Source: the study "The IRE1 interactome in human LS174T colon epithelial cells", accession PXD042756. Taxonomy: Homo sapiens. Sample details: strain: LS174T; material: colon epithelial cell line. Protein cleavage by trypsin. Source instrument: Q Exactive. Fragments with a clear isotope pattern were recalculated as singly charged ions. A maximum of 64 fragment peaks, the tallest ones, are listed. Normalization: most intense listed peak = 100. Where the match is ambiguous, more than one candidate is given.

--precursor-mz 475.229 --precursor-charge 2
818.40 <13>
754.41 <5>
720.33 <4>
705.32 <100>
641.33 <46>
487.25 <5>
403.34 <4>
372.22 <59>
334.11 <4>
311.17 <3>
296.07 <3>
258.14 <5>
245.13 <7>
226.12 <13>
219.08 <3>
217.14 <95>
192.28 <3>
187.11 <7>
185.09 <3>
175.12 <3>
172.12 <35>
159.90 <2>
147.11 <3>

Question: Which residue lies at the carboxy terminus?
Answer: Lysine, K.

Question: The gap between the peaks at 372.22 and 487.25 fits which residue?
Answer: gap=115.03; residue=aspartate (D); residue mass=115.03

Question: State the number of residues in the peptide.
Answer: It contains 8 residues.

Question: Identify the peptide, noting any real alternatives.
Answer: MIAM[+15.9949]DPQK
Estimated confidence: fairly high, 95%
Other candidates: none found

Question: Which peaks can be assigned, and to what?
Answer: y1+ (147.11) | a2+ (217.14) | int AM[+15.9949] (219.08) | int PQ (226.12) | b2+ (245.13) | y2-NH3+ (258.14) | int AM[+15.9949]D (334.11) | y3+ (372.22) | y4+ (487.25) | y6-CH4SO+ (641.33) | y6+ (705.32) | y7-CH4SO+ (754.41) | y7+ (818.40)

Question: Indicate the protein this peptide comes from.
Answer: Serine/threonine-protein kinase/endoribonuclease IRE1 (ERN1, O75460), residues 812 to 819.

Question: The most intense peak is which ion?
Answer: m/z 705.32 = y6+; the last 6 residues (AMDPQK), charge 1+.